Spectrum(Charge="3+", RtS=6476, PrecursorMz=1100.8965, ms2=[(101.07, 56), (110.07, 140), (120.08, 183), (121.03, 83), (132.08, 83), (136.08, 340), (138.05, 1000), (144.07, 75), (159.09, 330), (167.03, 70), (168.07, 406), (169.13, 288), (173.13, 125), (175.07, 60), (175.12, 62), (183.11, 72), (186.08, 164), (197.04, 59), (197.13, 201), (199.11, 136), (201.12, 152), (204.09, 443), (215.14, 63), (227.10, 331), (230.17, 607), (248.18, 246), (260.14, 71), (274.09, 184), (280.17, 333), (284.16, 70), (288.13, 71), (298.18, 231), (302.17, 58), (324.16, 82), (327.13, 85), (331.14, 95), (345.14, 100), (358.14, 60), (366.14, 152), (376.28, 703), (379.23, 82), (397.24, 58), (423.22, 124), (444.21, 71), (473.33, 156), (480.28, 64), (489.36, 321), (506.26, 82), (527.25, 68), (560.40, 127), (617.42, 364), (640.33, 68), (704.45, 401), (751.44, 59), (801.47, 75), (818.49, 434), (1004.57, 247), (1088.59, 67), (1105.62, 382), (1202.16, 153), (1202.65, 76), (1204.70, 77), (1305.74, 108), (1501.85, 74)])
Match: SSSTVTLGC[+57.0215]LVSSYMPEPVTVTWNSGALK[+229.1629]
Confidence in the match: high
Other contenders: -
Bonds covered: 12 of 28; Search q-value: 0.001
Fragment annotation:
  376.28 y1
  489.36 y2
  560.40 y3
  617.42 y4
  704.45 y5
  818.49 y6
  1004.57 y7
  1105.62 y8
  1204.70 y9
  1305.74 y10
  1501.85 y12
  751.44 y12^2
  175.07 b2
  801.47 y6-17
  1088.59 y8-17
  345.14 b4-18
  444.21 b5-18
  280.17 internal-PVT-18
  284.16 internal-TVT-18
  298.18 internal-PVT
  302.17 internal-TVT
  324.16 internal-PEP
  331.14 internal-LGC[+57.0215]
  358.14 internal-MPE
  397.24 internal-PVTV
  423.22 internal-PEPV
  136.08 imm Y
  159.09 imm W
  230.17 intact tag

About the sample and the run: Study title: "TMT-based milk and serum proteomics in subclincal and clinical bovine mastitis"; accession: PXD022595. The material is from Bos taurus. Proteolytic enzyme: trypsin. Measurements were performed with Q Exactive as the instrument.